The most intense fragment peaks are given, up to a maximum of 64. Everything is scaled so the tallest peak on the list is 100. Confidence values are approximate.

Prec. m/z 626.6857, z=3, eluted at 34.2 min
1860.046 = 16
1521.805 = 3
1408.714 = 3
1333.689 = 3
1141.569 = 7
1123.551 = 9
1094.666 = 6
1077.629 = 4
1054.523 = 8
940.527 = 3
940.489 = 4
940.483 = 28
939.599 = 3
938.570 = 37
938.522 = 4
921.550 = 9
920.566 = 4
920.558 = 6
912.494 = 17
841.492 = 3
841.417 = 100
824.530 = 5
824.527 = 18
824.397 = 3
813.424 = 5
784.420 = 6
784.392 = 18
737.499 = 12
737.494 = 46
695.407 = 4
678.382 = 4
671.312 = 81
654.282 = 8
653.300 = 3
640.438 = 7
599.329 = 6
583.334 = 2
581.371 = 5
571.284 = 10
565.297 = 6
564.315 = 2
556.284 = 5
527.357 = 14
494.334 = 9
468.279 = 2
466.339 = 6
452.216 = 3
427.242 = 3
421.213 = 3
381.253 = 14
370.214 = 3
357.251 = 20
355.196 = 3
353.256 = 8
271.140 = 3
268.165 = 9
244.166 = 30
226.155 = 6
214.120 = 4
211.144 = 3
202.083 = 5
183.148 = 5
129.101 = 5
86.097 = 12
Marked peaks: {"841.417": "b8", "671.312": "b6", "737.494": "y7", "938.570": "y9", "244.166": "y2", "940.483": "b9", "357.251": "y3", "824.527": "y8", "784.392": "b7", "912.494": "a9", "381.253": "int(PIGI)", "527.357": "y5", "86.097": "Imm-L/I", "571.284": "b11^2", "494.334": "int(PIGIL)", "268.165": "int(PIG)", "1123.551": "b11-H2O", "921.550": "y9-NH3", "654.282": "b6-NH3", "1054.523": "b10", "1141.569": "b11", "640.438": "y6", "920.558": "y9-H2O", "1094.666": "y11", "226.155": "y2-H2O", "556.284": "b5", "813.424": "a8", "202.083": "int(NS)", "183.148": "int(PI-CO)", "129.101": "y1-H2O", "214.120": "int(VN)", "1077.629": "y11-NH3", "1521.805": "b15", "211.144": "int(PI)", "824.397": "b8-NH3", "271.140": "int(VNG)", "421.213": "b8^2", "653.300": "b6-H2O", "427.242": "b4", "355.196": "int(SPIG)", "1408.714": "b14", "1333.689": "b13-H2O"}
Proposed peptides:
1. RVNGEDIGVNSPIGILPK, probability 0.99
Modified residues: none
Theoretical neutral mass: 1877.0371 Da
Share of listed intensity explained: 84%
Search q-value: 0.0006
Protein: phosphoenolpyruvate carboxykinase (GTP) (PCK1, A0A095BVS7)
Position in protein: 547-564
Taxon: Schistosoma haematobium
Measured neutral mass: 1877.035 Da

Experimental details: Species of origin: Schistosoma haematobium. The sample: run type: fraction series; strain: Egyptian strain; extract: OFFGEL fraction, trypsin digest; fraction: 10. Peptides were produced with trypsin as the protease. Analysis was carried out on TripleTOF 5600.